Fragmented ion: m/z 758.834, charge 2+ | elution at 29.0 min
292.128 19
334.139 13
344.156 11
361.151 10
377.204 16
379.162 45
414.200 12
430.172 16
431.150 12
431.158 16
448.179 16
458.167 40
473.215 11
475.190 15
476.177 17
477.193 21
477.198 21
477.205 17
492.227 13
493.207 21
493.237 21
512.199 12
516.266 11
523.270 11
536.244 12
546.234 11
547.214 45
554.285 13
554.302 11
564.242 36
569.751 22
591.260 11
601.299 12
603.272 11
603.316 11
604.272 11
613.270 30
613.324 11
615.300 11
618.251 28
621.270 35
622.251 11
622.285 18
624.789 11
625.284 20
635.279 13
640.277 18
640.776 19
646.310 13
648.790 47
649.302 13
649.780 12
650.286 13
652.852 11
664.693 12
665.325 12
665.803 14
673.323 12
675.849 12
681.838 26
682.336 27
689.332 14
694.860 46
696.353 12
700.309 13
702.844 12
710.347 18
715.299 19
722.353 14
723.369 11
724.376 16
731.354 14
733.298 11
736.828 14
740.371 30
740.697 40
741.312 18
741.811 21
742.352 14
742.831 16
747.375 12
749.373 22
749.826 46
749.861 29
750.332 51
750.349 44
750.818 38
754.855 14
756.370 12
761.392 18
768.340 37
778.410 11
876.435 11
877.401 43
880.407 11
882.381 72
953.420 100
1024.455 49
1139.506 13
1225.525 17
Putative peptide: GYASNAANFEDTEK, near certain
Explained intensity: 43% | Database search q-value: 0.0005 | Protein match: 3-oxoacyl-[acyl-carrier-protein] reductase (fabG, A0A076IUR5) | Organism: Phocaeicola dorei
Peak labels: 377.204 [y3]; 492.227 [y4]; 621.270 [y5]; 768.340 [y6]; 882.381 [y7]; 953.420 [y8]; 477.205 [y8(2+)]; 1024.455 [y9]; 569.751 [y10(2+)]; 1225.525 [y11]; 613.270 [y11(2+)]; 648.790 [y12(2+)]; 292.128 [b3]; 379.162 [b4]; 493.207 [b5]; 564.242 [b6]; 635.279 [b7]; 603.272 [y5-18]; 604.272 [y11-18(2+)]; 640.277 [y12-17(2+)]; 361.151 [b4-18]; 475.190 [b5-18]; 476.177 [b5-17]; 546.234 [b6-18]; 547.214 [b6-17]; 618.251 [b7-17]; 536.244 [a6]; 749.826 [precursor-18(2+)]; 344.156 [internal-ASNA]; 640.776 [y12-17(2+) isotope]; 750.332 [precursor-18(2+) isotope]

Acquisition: The origin of the sample is Phocaeicola dorei CL02T00C15. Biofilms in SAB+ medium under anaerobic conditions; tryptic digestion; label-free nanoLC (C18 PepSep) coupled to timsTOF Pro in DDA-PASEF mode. Protease used: trypsin. The peptides were measured on timsTOF Pro.